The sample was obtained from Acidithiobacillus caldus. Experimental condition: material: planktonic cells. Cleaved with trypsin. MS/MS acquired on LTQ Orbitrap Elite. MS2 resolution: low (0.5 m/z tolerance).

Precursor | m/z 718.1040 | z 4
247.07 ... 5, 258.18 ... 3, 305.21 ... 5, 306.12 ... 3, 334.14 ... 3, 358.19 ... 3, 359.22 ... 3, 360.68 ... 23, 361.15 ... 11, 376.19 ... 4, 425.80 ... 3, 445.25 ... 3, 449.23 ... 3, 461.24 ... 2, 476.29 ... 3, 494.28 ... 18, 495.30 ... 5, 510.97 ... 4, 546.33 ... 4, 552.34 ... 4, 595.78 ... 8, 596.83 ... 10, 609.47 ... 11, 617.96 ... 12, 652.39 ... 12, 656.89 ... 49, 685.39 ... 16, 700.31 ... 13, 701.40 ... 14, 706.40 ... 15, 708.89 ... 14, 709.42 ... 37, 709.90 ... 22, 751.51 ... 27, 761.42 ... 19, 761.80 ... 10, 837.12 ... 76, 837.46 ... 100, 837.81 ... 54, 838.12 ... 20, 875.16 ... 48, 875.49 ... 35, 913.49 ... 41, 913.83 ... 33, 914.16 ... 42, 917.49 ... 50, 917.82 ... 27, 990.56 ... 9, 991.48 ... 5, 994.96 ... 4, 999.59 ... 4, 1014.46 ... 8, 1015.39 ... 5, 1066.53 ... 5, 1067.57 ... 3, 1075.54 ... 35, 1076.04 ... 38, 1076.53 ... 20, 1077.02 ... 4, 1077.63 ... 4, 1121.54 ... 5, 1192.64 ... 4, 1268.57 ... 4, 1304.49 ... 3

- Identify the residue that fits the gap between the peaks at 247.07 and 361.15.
  The two peaks differ by 114.08; this matches asparagine (N), residue mass 114.04.

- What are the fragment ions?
  837.46: y22^3+, 875.16: y23^3+, 913.49: y24^3+, 1075.54: b19^2+, 917.82: b16-H2O^2+, 360.68: y6^2+, 761.42: y20^3+, 494.28: y4, 685.39: y18^3+, 701.40: y12^2+, 700.31: b6-H2O, 361.15: b3, 1066.53: b19-H2O^2+, 247.07: b2, 495.30: y4 13C, 999.59: y9-H2O, 476.29: y4-H2O

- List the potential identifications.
  MDNPMEVSPIRTPRIDEPAPEFTAR
Confidence in the match: 99%

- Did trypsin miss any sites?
  The enzyme failed to cut after R11 and R14, giving a count of 2.

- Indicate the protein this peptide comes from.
  Peroxiredoxin (BAE27_01035, A0A1E7YS13), residues 1 to 25.

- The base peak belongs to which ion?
  The peak at m/z 837.46 is y22^3+: the last 22 residues (PMEVSPIRTPRIDEPAPEFTAR), charge 3+.

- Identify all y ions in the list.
  y4, y6, y12, y18, y20, y22, y23 and y24.